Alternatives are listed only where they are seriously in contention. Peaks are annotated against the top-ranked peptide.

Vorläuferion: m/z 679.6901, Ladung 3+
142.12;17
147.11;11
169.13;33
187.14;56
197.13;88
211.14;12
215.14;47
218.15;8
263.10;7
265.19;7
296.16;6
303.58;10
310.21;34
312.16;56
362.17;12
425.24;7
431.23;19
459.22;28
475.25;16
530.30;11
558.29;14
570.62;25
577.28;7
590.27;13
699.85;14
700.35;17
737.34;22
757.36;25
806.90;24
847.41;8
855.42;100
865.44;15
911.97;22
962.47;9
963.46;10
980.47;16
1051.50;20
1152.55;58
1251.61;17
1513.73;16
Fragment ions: 147.11 is y1; 218.15 is y2; 475.25 is y4; 590.27 is y5; 737.34 is y6; 865.44 is y7; 980.47 is y8; 1051.50 is y9; 1152.55 is y10; 1251.61 is y11; 699.85 is y12(2+); 1513.73 is y13; 757.36 is y13(2+); 806.90 is y14(2+); 855.42 is y15(2+); 570.62 is y15(3+); 911.97 is y16(2+); 215.14 is b2; 197.13 is b2-H2O; 310.21 is b3-H2O; 187.14 is a2; 211.14 is LP internal; 263.10 is DF internal; 312.16 is PVD internal; 362.17 is VDF internal; 425.24 is LPVD internal; 459.22 is PVDF internal; 558.29 is PVDFV internal; 700.35 is y12(2+) 13C
Putative peptide: ITLPVDFVTADKFDE(me)NAK
Confidence: high
Mass error: +0.9 ppm
Share of listed intensity explained: 85%
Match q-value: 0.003
Protein: Phosphoglycerate kinase 1 (PGK1, Q3T0P6)
Protein positions: 280-297
Species: Bos taurus

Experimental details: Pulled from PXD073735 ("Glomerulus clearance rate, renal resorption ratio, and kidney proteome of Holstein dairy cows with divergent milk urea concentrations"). The material is from Bos taurus. Experimental condition: strain: German Holstein; material: kidney cortex and medulla; medium: total mixed ration, 15% crude protein. The protease used was trypsin. MS used: Q Exactive HF.